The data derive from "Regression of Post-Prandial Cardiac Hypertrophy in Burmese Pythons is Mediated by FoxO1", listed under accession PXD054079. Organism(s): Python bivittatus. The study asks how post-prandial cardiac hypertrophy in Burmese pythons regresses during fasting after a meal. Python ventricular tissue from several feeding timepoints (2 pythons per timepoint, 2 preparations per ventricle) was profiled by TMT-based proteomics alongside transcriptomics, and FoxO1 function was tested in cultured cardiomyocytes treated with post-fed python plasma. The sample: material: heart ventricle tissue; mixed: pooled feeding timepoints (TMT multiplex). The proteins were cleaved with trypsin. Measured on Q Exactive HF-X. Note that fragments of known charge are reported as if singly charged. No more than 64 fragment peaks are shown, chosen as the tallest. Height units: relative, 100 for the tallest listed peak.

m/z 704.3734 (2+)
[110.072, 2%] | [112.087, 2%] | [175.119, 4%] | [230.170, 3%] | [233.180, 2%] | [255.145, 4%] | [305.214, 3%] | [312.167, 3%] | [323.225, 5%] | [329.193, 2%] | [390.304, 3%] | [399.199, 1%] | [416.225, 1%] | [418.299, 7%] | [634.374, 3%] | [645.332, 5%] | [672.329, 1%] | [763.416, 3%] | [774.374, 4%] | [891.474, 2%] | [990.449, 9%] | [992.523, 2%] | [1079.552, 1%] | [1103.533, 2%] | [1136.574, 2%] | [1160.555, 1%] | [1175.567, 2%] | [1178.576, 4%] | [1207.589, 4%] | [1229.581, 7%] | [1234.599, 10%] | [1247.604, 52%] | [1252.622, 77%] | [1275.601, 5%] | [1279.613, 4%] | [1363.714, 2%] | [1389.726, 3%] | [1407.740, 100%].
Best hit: [TMTpro]-ISEEQTSGPR
Posterior probability: 0.99
Chemical formula: C52[13C]7H99N15[15N]2O22
Calculated mass: 1406.7326 Da
Error: -0.3 ppm
Source protein: Golgin subfamily A member 4 isoform X1 (GOLGA4, A0A9F5IXR8)
Residues: 9-18
Taxon: Python bivittatus
Residues the ladder does not order: S2-E3
Interpreted peaks:
ion	m/z
imm R-NH3	112.087
y1	175.119
y2-NH3	255.145
tag ion	305.214
y3-NH3	312.167
y3	329.193
a1	390.304
y4-NH3	399.199
y4	416.225
b1	418.299
b3	634.374
y6	645.332
b4	763.416
y7	774.374
b5	891.474
y9	990.449
b6	992.523
b7	1079.552
b8	1136.574
precursor	1407.740